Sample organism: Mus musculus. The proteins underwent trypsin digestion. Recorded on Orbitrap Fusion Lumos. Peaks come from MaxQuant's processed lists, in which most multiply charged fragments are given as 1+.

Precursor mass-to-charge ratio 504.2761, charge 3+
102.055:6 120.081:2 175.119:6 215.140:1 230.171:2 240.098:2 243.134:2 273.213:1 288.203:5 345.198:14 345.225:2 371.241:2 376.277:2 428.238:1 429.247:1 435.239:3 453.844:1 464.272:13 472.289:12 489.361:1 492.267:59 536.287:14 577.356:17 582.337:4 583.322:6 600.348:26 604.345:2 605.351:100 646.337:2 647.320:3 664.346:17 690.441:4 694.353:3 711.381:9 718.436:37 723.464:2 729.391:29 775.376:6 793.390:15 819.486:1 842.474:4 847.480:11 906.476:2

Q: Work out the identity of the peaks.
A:
y1 +R	175.119
y2 +L	288.203
y3 +M(ox)	435.239
y4 +T	536.287
y5 +Q	664.346
y6 +Q(deam)	793.390
y7 +L	906.476
b1 +(tmt)-D	345.198
b2 +F	492.267
b3 +L	605.351
b4 +L	718.436
b5 +Q(deam)	847.480
y3-64	371.241
y4-64	472.289
y5-64	600.348
y5-18	646.337
y5-17	647.320
y6-64	729.391
y6-18	775.376
y7-64	842.474
a2	464.272
a3	577.356
a4	690.441
a5	819.486
int(LQ(deam)-28)	215.140
int(LQ(deam))	243.134
immonium F	120.081
intact tag	230.171

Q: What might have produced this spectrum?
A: (tmt)-DFLLQ(deam)QTM(ox)LR
Match confidence: 99%

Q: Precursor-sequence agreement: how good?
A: Calculation gives m/z 504.2761, hence an error of 0.0 ppm.

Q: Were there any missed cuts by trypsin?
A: Zero missed sites.

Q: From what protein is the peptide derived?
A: Lactoylglutathione lyase (Glo1, Q9CPU0), residues 29 to 38.